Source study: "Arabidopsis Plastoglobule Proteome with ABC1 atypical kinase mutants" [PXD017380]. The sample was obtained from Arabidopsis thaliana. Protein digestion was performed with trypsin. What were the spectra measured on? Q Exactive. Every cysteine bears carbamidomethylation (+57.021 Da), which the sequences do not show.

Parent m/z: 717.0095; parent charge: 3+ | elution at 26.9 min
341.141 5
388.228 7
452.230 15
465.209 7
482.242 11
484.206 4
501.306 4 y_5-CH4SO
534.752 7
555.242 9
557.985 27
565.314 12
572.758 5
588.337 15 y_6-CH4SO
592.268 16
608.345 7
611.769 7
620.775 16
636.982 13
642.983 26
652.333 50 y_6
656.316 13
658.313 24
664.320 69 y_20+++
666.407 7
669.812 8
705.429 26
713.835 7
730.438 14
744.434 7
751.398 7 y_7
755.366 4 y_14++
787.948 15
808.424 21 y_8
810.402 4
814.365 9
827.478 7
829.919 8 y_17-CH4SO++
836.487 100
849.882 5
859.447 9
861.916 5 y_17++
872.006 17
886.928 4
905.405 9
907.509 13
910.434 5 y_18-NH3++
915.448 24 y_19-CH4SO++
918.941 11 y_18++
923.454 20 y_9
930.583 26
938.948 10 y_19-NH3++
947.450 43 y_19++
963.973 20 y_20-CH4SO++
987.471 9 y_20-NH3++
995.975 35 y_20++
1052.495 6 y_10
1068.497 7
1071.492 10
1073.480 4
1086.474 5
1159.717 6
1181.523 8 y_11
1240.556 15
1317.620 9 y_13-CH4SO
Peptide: ASPGNGGVKAEEEDGVSLGTM[Oxidation]K
Assignment confidence: near certain, 99%
Could also be: none
Molecular formula: C87H145N25O36S
Calculated monoisotopic mass: 2148.0005 Da
Error: +2.9 ppm
Cleavages seen: 11 of 21
Species: Arabidopsis thaliana